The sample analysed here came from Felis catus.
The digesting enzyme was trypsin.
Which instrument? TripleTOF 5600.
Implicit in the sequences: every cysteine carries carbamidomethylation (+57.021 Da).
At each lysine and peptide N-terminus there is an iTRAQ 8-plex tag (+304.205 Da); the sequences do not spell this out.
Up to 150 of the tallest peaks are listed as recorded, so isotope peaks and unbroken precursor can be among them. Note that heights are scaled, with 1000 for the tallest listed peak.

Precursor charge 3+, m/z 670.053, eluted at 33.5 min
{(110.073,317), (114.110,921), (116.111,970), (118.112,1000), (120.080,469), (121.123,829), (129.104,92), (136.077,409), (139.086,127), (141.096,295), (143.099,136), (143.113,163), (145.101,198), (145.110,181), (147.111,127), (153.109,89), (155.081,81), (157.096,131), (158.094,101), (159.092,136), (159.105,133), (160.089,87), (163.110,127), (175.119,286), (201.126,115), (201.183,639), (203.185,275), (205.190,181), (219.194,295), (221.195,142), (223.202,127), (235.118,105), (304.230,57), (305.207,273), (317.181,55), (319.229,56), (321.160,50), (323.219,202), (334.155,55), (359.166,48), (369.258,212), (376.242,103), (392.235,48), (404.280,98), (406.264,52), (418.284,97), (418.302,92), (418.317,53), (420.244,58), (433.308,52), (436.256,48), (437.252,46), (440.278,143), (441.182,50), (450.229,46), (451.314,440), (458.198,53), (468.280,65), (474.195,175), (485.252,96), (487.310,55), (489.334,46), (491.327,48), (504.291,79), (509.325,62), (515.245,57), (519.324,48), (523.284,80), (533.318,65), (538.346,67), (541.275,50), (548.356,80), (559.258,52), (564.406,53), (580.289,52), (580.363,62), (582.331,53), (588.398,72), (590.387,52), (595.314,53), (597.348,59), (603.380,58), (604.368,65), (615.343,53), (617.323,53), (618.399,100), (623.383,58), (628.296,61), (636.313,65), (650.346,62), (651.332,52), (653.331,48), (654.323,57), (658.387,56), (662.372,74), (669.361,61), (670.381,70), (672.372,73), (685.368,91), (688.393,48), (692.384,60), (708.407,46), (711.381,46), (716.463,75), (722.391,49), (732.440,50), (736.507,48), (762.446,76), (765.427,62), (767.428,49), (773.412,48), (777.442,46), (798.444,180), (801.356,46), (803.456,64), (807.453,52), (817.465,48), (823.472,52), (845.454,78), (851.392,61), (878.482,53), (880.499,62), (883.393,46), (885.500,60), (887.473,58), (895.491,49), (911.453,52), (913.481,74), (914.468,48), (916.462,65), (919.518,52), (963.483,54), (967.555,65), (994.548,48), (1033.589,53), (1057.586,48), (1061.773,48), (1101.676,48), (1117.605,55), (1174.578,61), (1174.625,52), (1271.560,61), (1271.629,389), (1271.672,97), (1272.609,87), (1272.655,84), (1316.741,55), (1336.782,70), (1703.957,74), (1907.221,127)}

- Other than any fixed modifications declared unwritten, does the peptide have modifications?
  Negative.

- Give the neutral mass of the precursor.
  By the relation M = (m/z − 1.00728) × 3, M is 2007.137 Da.

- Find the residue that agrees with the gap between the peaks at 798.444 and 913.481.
  The peaks are 115.037 apart, matching aspartate (D) with residue mass 115.027.

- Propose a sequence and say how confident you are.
    KPGGFDISLFYR	99%

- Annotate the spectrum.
  114.11 tag reporter, 116.11 tag reporter, 118.11 tag reporter, 121.12 tag reporter, 136.08 Y immonium, 158.09 y1-NH3, 175.12 y1, 369.26 b1++, 485.25 y3, 597.35 b6-NH3++, 636.31 y11++, 685.37 y5, 762.45 b9++, 798.44 y6, 913.48 y7, 1174.58 y10, 1271.63 y11

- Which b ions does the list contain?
  b1 and b9.

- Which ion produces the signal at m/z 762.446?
  Peak m/z 762.446 -> b9++: the first 9 residues (KPGGFDISL), charge 2+.

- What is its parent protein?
  Ku domain-containing protein (XRCC6, A0ABI7ZAQ7), residues 205 to 216.

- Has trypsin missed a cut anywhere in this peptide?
  None.